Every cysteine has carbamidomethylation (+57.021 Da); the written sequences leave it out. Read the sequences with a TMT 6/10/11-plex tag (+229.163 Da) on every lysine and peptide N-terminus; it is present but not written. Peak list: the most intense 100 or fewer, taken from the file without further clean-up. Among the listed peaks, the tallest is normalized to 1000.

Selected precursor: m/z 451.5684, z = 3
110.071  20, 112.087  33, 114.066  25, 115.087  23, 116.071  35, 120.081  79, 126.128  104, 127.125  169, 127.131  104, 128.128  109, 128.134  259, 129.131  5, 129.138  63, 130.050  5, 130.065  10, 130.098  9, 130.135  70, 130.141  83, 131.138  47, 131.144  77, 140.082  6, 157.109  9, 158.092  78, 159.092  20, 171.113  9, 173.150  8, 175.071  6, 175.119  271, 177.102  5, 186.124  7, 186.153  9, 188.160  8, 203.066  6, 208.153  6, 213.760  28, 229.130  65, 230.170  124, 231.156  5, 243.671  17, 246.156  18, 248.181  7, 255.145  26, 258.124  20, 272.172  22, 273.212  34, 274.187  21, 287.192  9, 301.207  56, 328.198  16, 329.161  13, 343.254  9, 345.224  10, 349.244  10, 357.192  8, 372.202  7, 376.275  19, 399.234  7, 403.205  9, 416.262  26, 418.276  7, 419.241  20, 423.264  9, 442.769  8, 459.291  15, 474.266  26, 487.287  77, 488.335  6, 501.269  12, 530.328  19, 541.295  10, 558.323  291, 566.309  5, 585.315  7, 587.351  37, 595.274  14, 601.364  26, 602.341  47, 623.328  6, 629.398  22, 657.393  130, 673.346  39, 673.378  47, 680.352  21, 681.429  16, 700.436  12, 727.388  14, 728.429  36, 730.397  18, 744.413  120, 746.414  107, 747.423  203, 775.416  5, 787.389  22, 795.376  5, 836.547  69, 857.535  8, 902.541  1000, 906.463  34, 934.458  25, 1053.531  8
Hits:
* RGDDGGFFPR	confident, 99%
Modifications: only the fixed ones
Theoretical neutral mass: 1351.6836 Da
Precursor mass error: -0.2 ppm
Intensity explained: 45%
Cleavages seen: 7 of 9
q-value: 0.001
Protein: Transmembrane 9 superfamily member 1 (TM9SF1, O15321)
Protein's organism: Homo sapiens
Measured neutral mass: 1351.683 Da
Residues whose order the peaks leave open: R1-D3
Interpreted peaks:
- imm. R-NH3, 112.087
- imm. F, 120.081
- reporter, 126.128
- reporter, 127.125
- reporter, 127.131
- reporter, 128.128
- reporter, 128.134
- reporter, 129.131
- reporter, 129.138
- reporter, 130.135
- reporter, 130.141
- reporter, 131.138
- reporter, 131.144
- y1-H2O+, 157.109
- y1-NH3+, 158.092
- y1+, 175.119
- tag ion, 230.170
- y2-NH3+, 255.145
- y2+, 272.172
- y3+, 419.241
- a3+, 530.328
- b3-NH3+, 541.295
- b3+, 558.323
- y4+, 566.309
- y5+, 623.328
- b4+, 673.346
- y6+, 680.352
- b6+, 787.389
- y7+, 795.376
- a7+, 906.463
- b7+, 934.458

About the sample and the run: The sample derives from Homo sapiens. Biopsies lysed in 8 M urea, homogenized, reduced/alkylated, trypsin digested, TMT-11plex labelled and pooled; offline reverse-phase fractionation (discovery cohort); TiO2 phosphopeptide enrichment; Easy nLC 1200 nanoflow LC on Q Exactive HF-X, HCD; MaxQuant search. The protease here was trypsin. Instrument used: Q Exactive HF-X. The software merged each recognised isotope cluster into one peak at charge 1.